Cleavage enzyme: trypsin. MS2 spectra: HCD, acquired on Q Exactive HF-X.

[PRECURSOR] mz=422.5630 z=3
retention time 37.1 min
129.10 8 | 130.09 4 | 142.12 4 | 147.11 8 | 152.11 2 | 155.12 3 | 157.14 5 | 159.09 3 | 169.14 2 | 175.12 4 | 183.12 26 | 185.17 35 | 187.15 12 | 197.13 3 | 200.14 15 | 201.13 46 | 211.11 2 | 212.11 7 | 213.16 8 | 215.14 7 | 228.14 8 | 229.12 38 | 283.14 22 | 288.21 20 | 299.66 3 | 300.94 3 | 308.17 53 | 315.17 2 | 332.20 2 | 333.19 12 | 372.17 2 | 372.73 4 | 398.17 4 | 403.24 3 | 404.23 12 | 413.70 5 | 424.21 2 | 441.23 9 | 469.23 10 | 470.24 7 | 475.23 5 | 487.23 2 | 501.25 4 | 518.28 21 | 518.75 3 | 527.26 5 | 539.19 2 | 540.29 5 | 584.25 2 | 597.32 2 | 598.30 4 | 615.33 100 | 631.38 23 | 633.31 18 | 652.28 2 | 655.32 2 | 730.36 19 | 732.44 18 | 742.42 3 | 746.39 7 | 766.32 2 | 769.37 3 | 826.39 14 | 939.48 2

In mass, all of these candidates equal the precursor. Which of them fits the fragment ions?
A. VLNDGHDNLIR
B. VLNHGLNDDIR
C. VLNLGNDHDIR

The peptide is VLNLGNDHDIR (C). Match counts for b and y ions: 6 for A, 7 for B and 12 for C.

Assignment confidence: 99%
Assigned peaks: y1 175.12 | y2 288.21 | y3 403.24 | y4 540.29 | y5 655.32 | y6 769.37 | y7 826.39 | y7(2+) 413.70 | y8 939.48 | y8(2+) 470.24 | y9(2+) 527.26 | b2 213.16 | y9-17(2+) 518.75 | a2 185.17
Probably mixed in: IDPNAWK (2+), giving y1 147.11 | b2 229.12 | y2 333.19 | y3 404.23 | y4 518.28 | y5 615.33 | y6 730.36